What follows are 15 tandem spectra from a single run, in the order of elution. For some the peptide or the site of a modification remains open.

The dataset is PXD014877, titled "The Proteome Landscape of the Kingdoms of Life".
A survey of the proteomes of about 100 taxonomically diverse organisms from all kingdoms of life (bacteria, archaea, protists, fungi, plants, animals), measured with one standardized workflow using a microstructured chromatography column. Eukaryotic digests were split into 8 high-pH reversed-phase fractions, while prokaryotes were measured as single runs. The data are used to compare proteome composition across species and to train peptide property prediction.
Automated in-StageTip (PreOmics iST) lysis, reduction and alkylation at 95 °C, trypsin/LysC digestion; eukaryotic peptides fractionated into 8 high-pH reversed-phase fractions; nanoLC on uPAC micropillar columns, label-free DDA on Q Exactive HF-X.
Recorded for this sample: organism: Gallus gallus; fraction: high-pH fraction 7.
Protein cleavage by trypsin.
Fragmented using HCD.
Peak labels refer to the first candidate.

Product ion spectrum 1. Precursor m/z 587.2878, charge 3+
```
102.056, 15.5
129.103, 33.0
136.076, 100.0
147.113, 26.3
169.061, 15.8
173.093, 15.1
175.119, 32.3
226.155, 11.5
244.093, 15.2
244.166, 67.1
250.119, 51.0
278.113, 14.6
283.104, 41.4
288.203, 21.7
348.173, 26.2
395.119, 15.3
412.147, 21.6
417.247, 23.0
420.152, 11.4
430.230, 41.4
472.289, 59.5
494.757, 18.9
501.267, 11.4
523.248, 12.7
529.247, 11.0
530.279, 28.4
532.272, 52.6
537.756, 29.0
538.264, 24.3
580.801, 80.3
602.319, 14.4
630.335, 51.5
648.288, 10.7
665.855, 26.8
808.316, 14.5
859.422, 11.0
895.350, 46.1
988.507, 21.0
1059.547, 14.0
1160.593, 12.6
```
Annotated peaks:
y(1) +K 147.113
y(4) +PGE 430.230
y(5) +A 501.267
y(6) +T 602.319
y(9) +SNK[+57.0215] 988.507
y(9)^2+ 494.757
y(10) +A 1059.547
y(10)^2+ 530.279
y(11) +T 1160.593
y(11)^2+ 580.801
y(12)^2+ +V 630.335
y(13)^2+ +A 665.855
y(1)-H2O 129.103
b(2)-H2O 169.061
b(3)-H2O 283.104
b(4)-H2O 412.147
a(1) 102.056
Assignment: EGNEAVTASNK[+57.0215]TAPGEK (0.70)

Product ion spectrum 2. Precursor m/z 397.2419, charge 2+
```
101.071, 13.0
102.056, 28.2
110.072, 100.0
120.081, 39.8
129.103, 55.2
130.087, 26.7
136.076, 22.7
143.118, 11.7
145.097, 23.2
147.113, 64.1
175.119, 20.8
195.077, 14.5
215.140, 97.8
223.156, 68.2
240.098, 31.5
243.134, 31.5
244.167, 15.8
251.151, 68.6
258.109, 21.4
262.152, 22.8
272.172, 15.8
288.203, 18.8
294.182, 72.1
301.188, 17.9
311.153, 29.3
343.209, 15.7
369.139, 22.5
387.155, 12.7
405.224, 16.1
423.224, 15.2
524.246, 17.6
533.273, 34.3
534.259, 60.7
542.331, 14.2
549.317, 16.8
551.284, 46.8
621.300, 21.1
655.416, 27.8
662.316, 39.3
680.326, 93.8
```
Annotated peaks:
y(1) +K 147.113
y(2) +P 244.167
y(3) +G 301.188
y(5) +QL 542.331
y(6) +I 655.416
b(2) +HI 251.151
b(5) +QLG 549.317
y(1)-H2O 129.103
y(1)-NH3 130.087
a(2) 223.156
imm Q 101.071
imm H 110.072
Assignment: HIQLGPK as its M+1 isotope (0.98)

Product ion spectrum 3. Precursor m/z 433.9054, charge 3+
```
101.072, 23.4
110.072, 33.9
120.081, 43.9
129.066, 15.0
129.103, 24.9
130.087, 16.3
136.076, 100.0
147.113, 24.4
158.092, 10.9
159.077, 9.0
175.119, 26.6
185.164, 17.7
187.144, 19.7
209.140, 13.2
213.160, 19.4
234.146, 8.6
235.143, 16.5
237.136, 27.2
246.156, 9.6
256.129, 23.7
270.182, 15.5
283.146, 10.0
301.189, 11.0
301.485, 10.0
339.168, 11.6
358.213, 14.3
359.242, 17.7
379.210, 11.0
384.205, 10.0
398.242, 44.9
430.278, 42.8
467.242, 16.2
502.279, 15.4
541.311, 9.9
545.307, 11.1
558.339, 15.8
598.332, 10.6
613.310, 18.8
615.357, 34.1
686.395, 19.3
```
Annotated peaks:
y(1) +R 175.119
y(2) +A 246.156
y(3) +L 359.242
y(4) +A 430.278
y(5) +Q 558.339
y(6) +G 615.357
y(7) +A 686.395
b(2) +HV 237.136
b(3) +F 384.205
b(5) +TQ 613.310
y(1)-NH3 158.092
y(5)-NH3 541.311
y(6)-NH3 598.332
b(4)-H2O 467.242
a(2) 209.140
AG internal 129.066
imm Q 101.072
imm H 110.072
imm F 120.081
Assignment: HVFTQAGQALAR as its M+1 isotope (0.99)

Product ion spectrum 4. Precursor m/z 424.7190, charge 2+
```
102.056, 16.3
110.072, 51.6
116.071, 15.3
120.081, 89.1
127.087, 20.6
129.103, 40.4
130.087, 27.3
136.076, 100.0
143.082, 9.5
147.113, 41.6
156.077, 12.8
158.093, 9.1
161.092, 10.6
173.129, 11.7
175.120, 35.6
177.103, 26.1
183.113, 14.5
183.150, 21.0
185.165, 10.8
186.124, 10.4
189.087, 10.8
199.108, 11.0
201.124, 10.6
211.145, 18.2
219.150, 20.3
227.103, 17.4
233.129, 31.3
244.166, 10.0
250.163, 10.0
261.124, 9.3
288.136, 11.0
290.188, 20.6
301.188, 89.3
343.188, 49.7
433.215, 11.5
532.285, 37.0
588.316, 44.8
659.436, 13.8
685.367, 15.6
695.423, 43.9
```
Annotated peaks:
y(1) +K 147.113
y(3) +PG 301.188
y(5) +PW[+3.9949] 588.316
y(6) +P 685.367
y(6)^2+ 343.188
b(2) +YP 261.124
y(1)-H2O 129.103
y(1)-NH3 130.087
y(2)-H2O 186.124
a(2) 233.129
imm Y 136.076
Assignment: YPPW[+3.9949]PGK (0.90)

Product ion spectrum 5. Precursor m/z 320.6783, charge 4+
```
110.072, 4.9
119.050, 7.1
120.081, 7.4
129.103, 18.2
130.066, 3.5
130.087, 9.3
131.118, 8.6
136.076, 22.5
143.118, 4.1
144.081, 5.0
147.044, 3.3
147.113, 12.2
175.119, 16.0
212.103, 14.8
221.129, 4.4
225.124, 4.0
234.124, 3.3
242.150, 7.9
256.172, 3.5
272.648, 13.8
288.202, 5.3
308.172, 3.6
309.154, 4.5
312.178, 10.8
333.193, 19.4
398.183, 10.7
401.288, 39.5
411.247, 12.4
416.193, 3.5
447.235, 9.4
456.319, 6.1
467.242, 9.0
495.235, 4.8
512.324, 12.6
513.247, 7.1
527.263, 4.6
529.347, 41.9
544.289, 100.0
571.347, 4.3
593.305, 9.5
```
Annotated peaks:
y(1) +R 175.119
y(2) +H 312.178
y(3) +V 411.247
b(9)-H2O^2+ 544.289
imm H 110.072
imm Y 136.076
Assignment: YLH[+57.0215]DLGIVHR (0.20); alternatively [+57.0215]-YLHDLGIVHR (0.10)

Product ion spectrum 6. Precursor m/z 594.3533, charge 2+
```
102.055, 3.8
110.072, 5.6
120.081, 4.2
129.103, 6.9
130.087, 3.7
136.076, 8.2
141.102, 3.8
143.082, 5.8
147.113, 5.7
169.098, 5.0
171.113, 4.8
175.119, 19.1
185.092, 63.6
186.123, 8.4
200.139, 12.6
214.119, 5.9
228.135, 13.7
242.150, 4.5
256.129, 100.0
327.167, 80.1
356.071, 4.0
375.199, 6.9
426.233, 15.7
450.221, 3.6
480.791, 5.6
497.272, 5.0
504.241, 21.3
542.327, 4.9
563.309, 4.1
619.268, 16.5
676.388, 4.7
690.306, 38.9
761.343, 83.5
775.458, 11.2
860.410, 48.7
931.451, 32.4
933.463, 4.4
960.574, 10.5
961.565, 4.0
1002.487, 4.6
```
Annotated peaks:
y(1) +K 147.113
y(4) +TSD 450.221
y(5) +L 563.309
y(6) +L 676.388
y(7) +V 775.458
y(8) +K[+57.0215] 960.574
y(8)^2+ 480.791
b(2) +NI 228.135
y(1)-H2O 129.103
y(1)-NH3 130.087
a(2) 200.139
Assignment: NIK[+57.0215]VLLTSDK (0.40)

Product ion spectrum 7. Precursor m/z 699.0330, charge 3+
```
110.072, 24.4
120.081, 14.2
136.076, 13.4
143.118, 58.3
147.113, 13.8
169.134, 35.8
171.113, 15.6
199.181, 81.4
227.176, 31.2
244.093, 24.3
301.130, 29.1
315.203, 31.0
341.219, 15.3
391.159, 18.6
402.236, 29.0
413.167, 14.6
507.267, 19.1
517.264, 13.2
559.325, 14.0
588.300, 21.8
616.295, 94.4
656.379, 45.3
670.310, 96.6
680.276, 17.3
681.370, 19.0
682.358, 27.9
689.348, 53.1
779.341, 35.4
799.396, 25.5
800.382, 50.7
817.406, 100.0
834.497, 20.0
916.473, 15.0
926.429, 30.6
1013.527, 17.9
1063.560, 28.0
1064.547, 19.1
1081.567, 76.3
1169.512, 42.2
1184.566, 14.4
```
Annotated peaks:
y(1) +K 147.113
y(3) +PA 315.203
y(4) +S 402.236
y(5) +D 517.264
y(6) +A 588.300
y(7) +T 689.348
y(8) +Q 817.406
y(9) +V 916.473
y(10) +P 1013.527
y(10)^2+ 507.267
b(2) +GI 171.113
b(11) 1081.567
y(8)-H2O 799.396
y(8)-NH3 800.382
b(11)-H2O 1063.560
b(11)-NH3 1064.547
a(2) 143.118
imm H 110.072
Assignment: GISATLHVTSNPVQTADSPAK as its M+1 isotope (0.99)

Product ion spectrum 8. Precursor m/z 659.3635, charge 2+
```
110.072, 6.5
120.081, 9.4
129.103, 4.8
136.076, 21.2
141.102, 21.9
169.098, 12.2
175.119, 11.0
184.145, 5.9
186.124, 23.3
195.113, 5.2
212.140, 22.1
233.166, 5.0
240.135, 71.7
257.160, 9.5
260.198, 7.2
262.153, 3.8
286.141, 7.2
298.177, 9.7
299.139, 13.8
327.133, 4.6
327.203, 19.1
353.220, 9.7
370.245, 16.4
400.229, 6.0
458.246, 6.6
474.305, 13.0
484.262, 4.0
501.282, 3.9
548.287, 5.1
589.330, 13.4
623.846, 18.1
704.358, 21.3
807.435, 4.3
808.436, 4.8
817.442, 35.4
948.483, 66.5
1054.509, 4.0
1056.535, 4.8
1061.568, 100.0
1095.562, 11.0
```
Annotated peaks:
y(1) +R 175.119
y(2) +S 262.153
y(4) +IV 474.305
y(5) +D 589.330
y(6) +D 704.358
y(7) +L 817.442
y(8) +M 948.483
y(9) +L 1061.568
y(10)^2+ +K[+57.0215] 623.846
b(2) +AK[+57.0215] 257.160
b(3) +L 370.245
b(4) +M 501.282
b(2)-NH3 240.135
b(3)-NH3 353.220
b(4)-NH3 484.262
Assignment: AK[+57.0215]LMLDDIVSR (0.75)

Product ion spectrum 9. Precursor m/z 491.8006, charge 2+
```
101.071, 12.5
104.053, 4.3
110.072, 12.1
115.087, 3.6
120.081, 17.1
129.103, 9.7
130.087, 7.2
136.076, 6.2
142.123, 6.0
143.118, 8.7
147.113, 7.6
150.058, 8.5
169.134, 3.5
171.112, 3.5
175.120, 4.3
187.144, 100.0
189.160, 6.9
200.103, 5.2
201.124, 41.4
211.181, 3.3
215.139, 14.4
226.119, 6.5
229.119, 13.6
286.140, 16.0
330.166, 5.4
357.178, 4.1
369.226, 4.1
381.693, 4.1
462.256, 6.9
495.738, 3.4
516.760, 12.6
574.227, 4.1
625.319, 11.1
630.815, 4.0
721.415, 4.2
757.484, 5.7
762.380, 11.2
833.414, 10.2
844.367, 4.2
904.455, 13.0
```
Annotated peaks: no assignments
Assignment: no peptide assigned

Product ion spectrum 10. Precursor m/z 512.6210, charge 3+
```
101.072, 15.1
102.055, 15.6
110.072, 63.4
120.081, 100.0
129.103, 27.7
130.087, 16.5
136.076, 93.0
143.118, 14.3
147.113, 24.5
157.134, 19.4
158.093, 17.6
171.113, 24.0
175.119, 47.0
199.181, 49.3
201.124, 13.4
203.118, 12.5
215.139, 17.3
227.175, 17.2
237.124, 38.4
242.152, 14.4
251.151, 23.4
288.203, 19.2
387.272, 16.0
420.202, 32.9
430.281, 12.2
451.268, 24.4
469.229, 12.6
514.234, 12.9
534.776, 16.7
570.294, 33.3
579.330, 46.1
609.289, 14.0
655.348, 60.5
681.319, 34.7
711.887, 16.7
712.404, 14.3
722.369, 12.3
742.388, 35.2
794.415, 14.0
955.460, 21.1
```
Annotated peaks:
y(1) +R 175.119
y(4) +VGV 430.281
y(8) 955.460
y(9)^2+ +I 534.776
y(10)^2+ +A 570.294
y(12)^2+ +GL 655.348
y(13)^2+ +L 711.887
b(2) +IL 227.175
y(1)-NH3 158.093
y(8)-H2O^2+ 469.229
a(2) 199.181
GLA internal 242.152
imm E 102.055
imm H 110.072
Assignment: ILGLAIESH[+57.0215]DVGVR (0.55); alternatively ILGLAIE[+57.0215]SHDVGVR (0.10); alternatively ILGLAIESHD[+57.0215]VGVR (0.05)

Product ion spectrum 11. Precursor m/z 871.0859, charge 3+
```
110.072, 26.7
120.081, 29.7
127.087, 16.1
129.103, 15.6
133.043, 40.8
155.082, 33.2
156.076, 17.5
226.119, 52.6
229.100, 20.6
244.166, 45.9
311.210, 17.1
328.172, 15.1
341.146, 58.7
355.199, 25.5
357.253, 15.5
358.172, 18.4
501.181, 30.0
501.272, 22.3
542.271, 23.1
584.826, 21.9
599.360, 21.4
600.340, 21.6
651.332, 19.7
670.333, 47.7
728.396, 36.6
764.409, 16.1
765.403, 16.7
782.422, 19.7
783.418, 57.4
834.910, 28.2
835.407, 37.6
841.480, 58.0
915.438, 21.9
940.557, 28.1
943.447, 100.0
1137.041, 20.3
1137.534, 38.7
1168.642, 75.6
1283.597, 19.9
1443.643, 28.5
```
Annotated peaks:
y(2) +PK 244.166
y(4) +QE 501.272
y(5) +V 600.340
y(6) +Q 728.396
y(7) +I 841.480
y(8) +V 940.557
y(10) +PM 1168.642
y(10)^2+ 584.826
y(15)^2+ 834.910
b(4) 542.271
b(5) +Q 670.333
b(6) +L 783.418
b(7) +C[+57.0215] 943.447
b(11) 1283.597
y(1)-H2O 129.103
y(3)-H2O 355.199
b(6)-H2O 765.403
PG-CO internal 127.087
PG internal 155.082
PGA internal 226.119
PM internal 229.100
PMV internal 328.172
PGAD internal 341.146
PGADC[+57.0215] internal 501.181
imm H 110.072
imm C(cam) 133.043
y(15)^2+ iso1 835.407
Assignment: HYQLQLC[+57.0215]PGADC[+57.0215]PMVIQVQEPK (0.99)

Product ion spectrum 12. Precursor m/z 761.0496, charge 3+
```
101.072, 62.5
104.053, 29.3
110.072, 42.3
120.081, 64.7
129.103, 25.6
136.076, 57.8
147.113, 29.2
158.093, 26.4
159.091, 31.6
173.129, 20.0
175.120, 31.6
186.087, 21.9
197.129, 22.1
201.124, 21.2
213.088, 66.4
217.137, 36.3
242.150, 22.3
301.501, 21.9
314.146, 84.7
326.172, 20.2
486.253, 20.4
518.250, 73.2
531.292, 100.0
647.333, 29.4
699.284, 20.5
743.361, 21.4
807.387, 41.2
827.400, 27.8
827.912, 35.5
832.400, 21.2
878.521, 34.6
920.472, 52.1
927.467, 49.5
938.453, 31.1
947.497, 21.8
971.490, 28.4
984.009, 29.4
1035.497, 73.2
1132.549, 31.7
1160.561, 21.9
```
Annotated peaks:
y(1) +R 175.120
y(5) 531.292
y(7) +WD 832.400
y(15)^2+ 827.400
y(17)^2+ +SL 927.467
y(18)^2+ +I 984.009
b(2) +NA 186.087
b(3) +Q 314.146
a(2) 158.093
GIA internal 242.150
imm Q 101.072
imm H 110.072
imm W 159.091
Assignment: NAQISLDGIAHNLTWDPTGTR as its M+1 isotope (0.90)

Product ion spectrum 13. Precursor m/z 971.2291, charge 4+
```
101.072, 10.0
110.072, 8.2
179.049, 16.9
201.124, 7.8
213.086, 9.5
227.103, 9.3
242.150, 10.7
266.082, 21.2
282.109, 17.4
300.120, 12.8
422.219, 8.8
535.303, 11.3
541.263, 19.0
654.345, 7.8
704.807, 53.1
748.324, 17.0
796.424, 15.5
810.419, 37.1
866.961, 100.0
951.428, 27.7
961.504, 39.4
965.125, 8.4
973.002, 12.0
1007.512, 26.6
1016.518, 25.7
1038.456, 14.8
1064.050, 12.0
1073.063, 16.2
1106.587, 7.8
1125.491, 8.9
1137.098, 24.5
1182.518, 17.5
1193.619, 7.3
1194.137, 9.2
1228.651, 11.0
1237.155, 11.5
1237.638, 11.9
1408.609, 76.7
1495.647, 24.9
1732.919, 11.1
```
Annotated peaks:
y(9) 951.428
y(10) +S 1038.456
y(11) +S 1125.491
y(12) +G 1182.518
y(14) +PE 1408.609
y(14)^2+ 704.807
y(15) +S 1495.647
y(15)^2+ 748.324
b(4) 422.219
b(5) +L 535.303
b(11) 1106.587
b(16)^2+ 810.419
b(17) +L 1732.919
b(17)^2+ 866.961
b(19)^2+ +PD 973.002
b(20)^2+ +S 1016.518
b(21)^2+ +L 1073.063
b(22)^2+ +Q 1137.098
b(23)^2+ +L 1193.619
b(24)^2+ +S 1237.155
b(20)-H2O^2+ 1007.512
b(21)-H2O^2+ 1064.050
b(24)-NH3^2+ 1228.651
SL internal 201.124
PD internal 213.086
PE internal 227.103
LQ internal 242.150
PDS-H2O internal 282.109
PDS internal 300.120
PDSLQ internal 541.263
PDSLQL internal 654.345
imm Q 101.072
imm H 110.072
Assignment: GNIHLASQTLAHYGGVLPDSLQLSPEGSSPSEESTSSK as its M+1 isotope (0.90)

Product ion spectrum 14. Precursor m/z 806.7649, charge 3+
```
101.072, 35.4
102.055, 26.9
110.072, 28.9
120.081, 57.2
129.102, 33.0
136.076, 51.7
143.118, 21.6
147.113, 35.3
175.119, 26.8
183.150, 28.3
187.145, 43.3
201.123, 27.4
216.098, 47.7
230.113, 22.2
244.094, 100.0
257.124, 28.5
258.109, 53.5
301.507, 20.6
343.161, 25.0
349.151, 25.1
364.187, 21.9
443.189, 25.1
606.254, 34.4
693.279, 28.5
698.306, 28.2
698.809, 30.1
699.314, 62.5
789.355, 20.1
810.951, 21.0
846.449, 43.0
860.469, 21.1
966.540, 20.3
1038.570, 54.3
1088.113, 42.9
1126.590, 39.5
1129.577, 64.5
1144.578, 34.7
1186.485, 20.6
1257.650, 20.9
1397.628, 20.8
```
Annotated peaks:
y(1) +K 147.113
y(10) 1144.578
y(11) +L 1257.650
y(14)^2+ +LHL 810.951
y(15)^2+ +V 860.469
y(18)^2+ +DLQ 1038.570
y(19)^2+ +V 1088.113
b(2) +NE 244.094
b(3) +V 343.161
y(1)-H2O 129.102
y(10)-H2O 1126.590
a(2) 216.098
imm Q 101.072
imm E 102.055
imm H 110.072
Assignment: NEVDLQVLHLLGPK[+57.0215]TEADLEK (0.30)

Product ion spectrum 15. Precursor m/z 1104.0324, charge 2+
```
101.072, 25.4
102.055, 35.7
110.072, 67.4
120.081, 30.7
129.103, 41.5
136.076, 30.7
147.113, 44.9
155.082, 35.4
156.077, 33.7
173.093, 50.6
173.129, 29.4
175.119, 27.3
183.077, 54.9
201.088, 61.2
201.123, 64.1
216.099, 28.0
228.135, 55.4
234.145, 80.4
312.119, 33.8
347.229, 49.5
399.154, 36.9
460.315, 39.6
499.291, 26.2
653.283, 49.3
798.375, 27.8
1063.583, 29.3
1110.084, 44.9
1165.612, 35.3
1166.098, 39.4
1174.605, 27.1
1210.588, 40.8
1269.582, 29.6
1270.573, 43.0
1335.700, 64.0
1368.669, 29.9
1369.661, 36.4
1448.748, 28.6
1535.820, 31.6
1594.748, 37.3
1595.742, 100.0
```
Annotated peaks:
y(1) +H 156.077
y(5) 653.283
y(11) 1269.582
y(14) +PEV 1594.748
b(2) +SL 201.123
b(5) +VQA 499.291
a(2) 173.129
imm Q 101.072
imm E 102.055
imm H 110.072
Assignment: SLVQANPEVAMDSIVHMTQH (0.75)